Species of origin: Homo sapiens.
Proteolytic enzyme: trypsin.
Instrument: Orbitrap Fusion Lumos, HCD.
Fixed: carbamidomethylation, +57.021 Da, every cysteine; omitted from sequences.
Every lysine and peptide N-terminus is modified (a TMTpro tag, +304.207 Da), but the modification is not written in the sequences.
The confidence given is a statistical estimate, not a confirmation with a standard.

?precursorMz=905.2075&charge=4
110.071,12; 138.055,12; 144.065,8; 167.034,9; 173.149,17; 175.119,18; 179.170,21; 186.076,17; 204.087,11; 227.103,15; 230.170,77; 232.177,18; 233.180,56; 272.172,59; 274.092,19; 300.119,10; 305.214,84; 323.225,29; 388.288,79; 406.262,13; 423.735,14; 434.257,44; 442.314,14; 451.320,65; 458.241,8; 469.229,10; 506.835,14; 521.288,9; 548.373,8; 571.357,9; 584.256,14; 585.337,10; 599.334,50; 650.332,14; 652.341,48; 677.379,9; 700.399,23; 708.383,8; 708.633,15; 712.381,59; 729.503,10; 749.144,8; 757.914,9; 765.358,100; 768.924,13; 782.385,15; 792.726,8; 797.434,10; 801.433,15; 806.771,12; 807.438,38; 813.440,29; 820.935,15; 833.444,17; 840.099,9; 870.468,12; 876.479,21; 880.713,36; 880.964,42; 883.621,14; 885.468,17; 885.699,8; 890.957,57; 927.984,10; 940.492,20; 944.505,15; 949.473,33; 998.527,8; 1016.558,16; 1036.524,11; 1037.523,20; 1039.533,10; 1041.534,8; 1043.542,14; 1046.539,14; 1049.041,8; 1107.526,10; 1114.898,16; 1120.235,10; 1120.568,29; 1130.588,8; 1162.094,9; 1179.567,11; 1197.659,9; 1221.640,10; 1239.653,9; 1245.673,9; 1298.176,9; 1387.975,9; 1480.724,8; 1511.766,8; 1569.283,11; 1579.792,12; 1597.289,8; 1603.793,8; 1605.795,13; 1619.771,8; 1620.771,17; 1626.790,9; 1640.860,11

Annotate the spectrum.
451.320,y1 +K
883.621,y2 +K
442.314,y2^2+
506.835,y3^2+ +E
571.357,y4^2+ +E
700.399,y6^2+ +EE
757.914,y7^2+ +D
434.257,b1 +E
521.288,b2 +S
650.332,b3 +E
765.358,b4 +D
1197.659,b5 +K
599.334,b5^2+
712.381,b7^2+ +PE
768.924,b8^2+ +I
833.444,b9^2+ +E
890.957,b10^2+ +D
940.492,b11^2+ +V
1640.860,y9-98
820.935,y9-98^2+
870.468,y10-98^2+
927.984,y11-98^2+
1049.041,y13-98^2+
1162.094,y15-98^2+
406.262,a1
880.713,parent-98^4+
469.229,int PEIE
584.256,int PEIED
677.379,int EDK
305.214,whole tag
880.964,parent-98^4+ isotope

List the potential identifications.
1) ESEDKPEIEDVGS[Phospho]DEEEEKK - near certain, 99%